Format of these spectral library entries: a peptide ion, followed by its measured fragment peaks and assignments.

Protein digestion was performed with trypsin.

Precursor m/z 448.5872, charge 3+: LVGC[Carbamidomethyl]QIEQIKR
98.984	9	?
101.071	45	immonium Q
102.055	4	immonium E
110.071	4	?
112.087	2	immonium R-NH3
118.086	4	?
120.081	10	?
127.050	4	?
127.087	24	?
129.066	4	?
129.102	17	VG-CO internal
130.086	6	?
133.043	10	immonium C(cam)
136.076	5	?
143.118	10	?
147.113	9	?
149.023	2	?
155.082	11	?
157.097	2	VG internal
167.056	2	?
175.119	32	y1
178.064	2	?
185.092	2	?
185.165	100	a2
187.144	2	?
190.064	7	GC[Carbamidomethyl]-CO internal
197.129	6	?
201.033	15	?
208.953	5	?
212.102	2	?
213.160	15	b2
214.155	5	QI-CO internal
218.059	23	GC[Carbamidomethyl] internal
235.086	2	?
242.150	2	QI internal
255.109	5	?
256.202	2	?
262.140	2	?
289.098	7	C[Carbamidomethyl]Q internal
289.128	2	?
303.214	13	y2
317.128	2	VGC[Carbamidomethyl] internal
320.918	2	?
346.118	14	GC[Carbamidomethyl]Q internal
360.026	4	?
362.026	4	?
371.193	2	QIE internal
416.300	8	y3
459.199	4	GC[Carbamidomethyl]QI internal
527.332	2	y4-NH3
544.356	17	y4
566.299	4	y9 2+
613.341	5	?
655.385	4	y5-H2O
666.311	2	?
673.289	2	?
673.399	38	y5
726.418	2	?
739.396	5	?
740.398	13	?
786.482	28	y6
896.523	4	y7-H2O
897.514	12	y7-NH3
914.544	20	y7
Est. probability: 0.99

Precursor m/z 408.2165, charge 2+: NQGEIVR
87.058	9	?
115.048	8	?
132.077	22	?
175.116	20	y1
209.053	9	?
226.082	19	b2-NH3
230.134	9	?
243.108	35	b2
243.124	13	?
244.100	16	?
266.080	9	?
274.184	33	y2
296.125	8	?
300.160	12	?
341.669	11	?
383.194	10	?
387.277	31	y3
390.703	27	?
391.204	30	?
400.217	9	?
498.295	13	y4-H2O
504.274	6	?
506.725	11	?
516.313	36	y4
551.287	6	?
573.326	100	y5
573.346	50	?
573.355	17	?
573.366	11	?
574.322	13	?
684.379	19	y6-NH3
685.361	6	?
701.388	4	y6
703.368	4	?
711.372	19	?
729.348	4	?
777.333	4	?
Est. probability: 0.90